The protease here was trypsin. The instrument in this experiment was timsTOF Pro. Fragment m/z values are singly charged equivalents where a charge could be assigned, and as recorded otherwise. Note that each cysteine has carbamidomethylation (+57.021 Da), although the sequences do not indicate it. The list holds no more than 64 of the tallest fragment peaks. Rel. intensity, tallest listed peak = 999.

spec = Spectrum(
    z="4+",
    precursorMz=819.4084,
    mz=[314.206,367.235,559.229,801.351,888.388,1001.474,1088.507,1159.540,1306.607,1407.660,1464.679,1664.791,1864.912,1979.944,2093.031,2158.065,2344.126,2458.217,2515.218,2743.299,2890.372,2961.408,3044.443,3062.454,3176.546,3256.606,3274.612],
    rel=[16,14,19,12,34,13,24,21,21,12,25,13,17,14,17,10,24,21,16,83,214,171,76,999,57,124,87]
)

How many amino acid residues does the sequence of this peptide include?
29 residues in total.

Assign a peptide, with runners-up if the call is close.
1. VITAFNDGLNHLDSLK(+72.02)GTFASLSELHCDK | fairly confident

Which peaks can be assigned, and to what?
314.206 b3 | 367.235 b4-H2O | 559.229 y4 | 801.351 y6 | 888.388 y7 | 1001.474 y8 | 1088.507 y9 | 1159.540 y10 | 1306.607 y11 | 1407.660 y12 | 1464.679 y13 | 1664.791 y14 | 1864.912 y16 | 1979.944 y17 | 2093.031 y18 | 2344.126 y20 | 2743.299 y24 | 2890.372 y25 | 2961.408 y26 | 3044.443 y27-H2O | 3062.454 y27 | 3274.612 precursor

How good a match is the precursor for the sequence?
Referenced to the computed m/z of 819.4067, the error is +2.1 ppm.

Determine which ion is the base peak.
mz=3062.454; ion=y27; description=the last 27 residues (TAFNDGLNHLDSLKGTFASLSELHCDK), charge 1+